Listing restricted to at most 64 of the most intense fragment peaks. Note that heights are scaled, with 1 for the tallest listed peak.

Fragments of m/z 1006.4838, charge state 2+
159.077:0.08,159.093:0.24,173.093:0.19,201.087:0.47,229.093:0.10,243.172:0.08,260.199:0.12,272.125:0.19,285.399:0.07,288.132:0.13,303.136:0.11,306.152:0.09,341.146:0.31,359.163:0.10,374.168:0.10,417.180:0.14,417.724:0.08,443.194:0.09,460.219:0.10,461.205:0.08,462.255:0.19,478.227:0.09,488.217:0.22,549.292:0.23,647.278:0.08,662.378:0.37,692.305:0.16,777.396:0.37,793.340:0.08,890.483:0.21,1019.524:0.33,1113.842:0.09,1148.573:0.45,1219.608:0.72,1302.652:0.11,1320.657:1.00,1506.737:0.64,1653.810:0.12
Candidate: AEASFWTAEEIDLSSDLK (prob. 0.99)
Modified residues: none | Monoisotopic mass: 2010.9422 Da | Precursor error: +5.4 ppm | Cleavages seen: 14 of 17 | Residues whose order the peaks leave open: A1-E2, S15-D16, L17-K18
Explained peaks: AS internal = 159.077, imm(W) = 159.093, a2 = 173.093, b2 = 201.087, y2-NH3 = 243.172, y2 = 260.199, b3 = 272.125, b4-H2O = 341.146, b4 = 359.163, y4 = 462.255, b5-H2O = 488.217, y5 = 549.292, y6 = 662.378, b6 = 692.305, y7 = 777.396, y8 = 890.483, y9 = 1019.524, y10 = 1148.573, y11 = 1219.608, y12-H2O = 1302.652, y12 = 1320.657, y13 = 1506.737, y14 = 1653.810

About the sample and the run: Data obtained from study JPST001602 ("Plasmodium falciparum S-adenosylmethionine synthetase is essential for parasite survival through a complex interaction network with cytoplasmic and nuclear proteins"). Conditions of this sample: organism: Plasmodium falciparum; strain: NF54; extract: streptavidin pull-down of biotinylated proteins; method: nanoLC-MS/MS Orbitrap Exploris 480 DDA positive mode. Protease: trypsin. Acquired with HCD fragmentation.